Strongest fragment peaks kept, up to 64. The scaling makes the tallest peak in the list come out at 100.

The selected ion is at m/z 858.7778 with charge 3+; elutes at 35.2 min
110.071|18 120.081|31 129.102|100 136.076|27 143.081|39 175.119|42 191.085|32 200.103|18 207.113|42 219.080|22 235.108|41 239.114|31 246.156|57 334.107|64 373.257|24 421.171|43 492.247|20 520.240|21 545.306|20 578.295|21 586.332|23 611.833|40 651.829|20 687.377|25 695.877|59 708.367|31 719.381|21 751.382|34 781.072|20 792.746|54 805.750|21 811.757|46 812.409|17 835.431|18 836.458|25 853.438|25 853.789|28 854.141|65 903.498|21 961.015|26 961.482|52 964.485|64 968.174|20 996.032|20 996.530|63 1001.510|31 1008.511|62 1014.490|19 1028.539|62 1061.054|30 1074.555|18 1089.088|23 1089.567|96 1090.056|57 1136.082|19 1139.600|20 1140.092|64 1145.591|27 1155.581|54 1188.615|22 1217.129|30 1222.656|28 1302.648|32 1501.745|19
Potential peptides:
* AAGPTGEADIIRSLNESDDFVLKR | tentative
Precursor neutral mass: 2573.312 Da
Fragment annotation:
120.081: immonium F
143.081: b2
175.119: y1
200.103: b3
996.032: y17^2

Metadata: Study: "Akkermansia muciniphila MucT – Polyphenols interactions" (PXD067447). Species of origin: Akkermansia muciniphila ATCC BAA-835. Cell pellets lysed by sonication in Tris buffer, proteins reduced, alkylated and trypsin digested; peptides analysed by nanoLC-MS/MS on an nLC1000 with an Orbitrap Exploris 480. Conditions of this sample: strain: MucT (ATCC BAA-835); material: cells; medium: basal medium; treatment: vehicle control; time: 21 h. The proteins were cleaved with trypsin. How were the spectra acquired? On Orbitrap Exploris 480, using HCD.